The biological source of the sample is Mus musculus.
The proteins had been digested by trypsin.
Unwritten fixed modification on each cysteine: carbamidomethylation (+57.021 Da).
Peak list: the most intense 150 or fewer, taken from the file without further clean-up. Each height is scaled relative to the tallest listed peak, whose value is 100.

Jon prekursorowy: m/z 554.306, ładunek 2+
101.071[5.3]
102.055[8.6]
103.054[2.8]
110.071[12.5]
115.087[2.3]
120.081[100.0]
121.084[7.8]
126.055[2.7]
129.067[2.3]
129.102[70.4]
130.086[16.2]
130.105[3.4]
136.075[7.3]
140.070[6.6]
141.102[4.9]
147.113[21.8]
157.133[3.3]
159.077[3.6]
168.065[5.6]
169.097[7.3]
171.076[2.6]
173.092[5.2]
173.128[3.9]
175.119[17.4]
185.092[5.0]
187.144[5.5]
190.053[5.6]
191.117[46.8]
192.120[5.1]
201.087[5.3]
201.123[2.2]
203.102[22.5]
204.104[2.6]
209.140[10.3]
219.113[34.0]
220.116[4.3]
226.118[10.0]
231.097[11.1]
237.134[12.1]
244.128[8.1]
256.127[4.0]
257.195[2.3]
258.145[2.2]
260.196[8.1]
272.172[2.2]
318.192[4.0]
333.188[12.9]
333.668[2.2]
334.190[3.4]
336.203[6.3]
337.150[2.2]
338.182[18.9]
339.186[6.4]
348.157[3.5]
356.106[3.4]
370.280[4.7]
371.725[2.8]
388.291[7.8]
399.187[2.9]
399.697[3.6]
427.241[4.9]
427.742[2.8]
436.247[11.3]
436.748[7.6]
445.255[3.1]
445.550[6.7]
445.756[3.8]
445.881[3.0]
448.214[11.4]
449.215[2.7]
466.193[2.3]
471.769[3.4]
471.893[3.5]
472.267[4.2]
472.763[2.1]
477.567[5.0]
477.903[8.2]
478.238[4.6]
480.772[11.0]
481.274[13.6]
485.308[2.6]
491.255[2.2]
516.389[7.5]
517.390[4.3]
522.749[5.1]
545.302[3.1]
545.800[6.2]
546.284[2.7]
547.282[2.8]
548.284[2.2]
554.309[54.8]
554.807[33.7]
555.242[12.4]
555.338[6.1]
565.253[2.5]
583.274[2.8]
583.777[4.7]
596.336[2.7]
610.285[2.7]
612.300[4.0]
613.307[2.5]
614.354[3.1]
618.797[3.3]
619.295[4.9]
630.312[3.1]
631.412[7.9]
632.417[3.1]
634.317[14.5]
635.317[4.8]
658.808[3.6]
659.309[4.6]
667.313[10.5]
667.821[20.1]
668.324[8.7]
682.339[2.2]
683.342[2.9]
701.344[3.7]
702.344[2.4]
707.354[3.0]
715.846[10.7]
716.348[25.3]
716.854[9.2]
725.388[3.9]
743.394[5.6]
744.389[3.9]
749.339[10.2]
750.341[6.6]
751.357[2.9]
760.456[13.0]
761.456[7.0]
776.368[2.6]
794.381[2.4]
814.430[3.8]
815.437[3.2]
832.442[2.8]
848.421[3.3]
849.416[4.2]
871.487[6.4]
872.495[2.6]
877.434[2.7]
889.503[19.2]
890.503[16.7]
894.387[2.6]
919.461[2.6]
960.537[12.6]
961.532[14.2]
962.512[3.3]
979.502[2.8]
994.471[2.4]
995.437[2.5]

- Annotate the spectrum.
  imm(F) at 120.081; y1-H2O at 129.102; p 2+ at 554.309; a2 at 191.117; b2 at 219.113; p 2+ iso1 at 554.807; y1 at 147.113; y7 at 889.503; y7 iso1 at 890.503; y1-NH3 at 130.086; y6 at 760.456; y8 at 960.537; y7-H2O 2+ at 436.247; y8 2+ at 480.772; imm(E) at 102.055; y2 at 260.196; y5 at 631.412; y3 at 388.291; imm(F) iso1 at 121.084; y7-H2O 2+ iso1 at 436.748; y4 at 516.389; y6 iso1 at 761.456; y7-H2O at 871.487; p-NH3 2+ at 545.800; a2 iso1 at 192.120; y3-H2O at 370.280; y4 iso1 at 517.390; b2 iso1 at 220.116; b3 at 348.157; y1-H2O iso1 at 130.105; y8-H2O 2+ at 471.769; b7 at 848.421; y7 2+ at 445.255; y5 iso1 at 632.417; p-H2O 2+ at 545.302; y6-H2O 2+ at 371.725; int(DKKL) at 485.308; y7-H2O iso1 at 872.495

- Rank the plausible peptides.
  FAEEDKKLK
P(correct): 99%

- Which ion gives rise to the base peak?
  The peak at m/z 120.081 comes from imm(F), that is, the immonium ion of phenylalanine.

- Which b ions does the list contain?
  b2, b3 and b7.

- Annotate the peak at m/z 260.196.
  m/z 260.196 = y2; the last 2 residues (LK), charge 1+.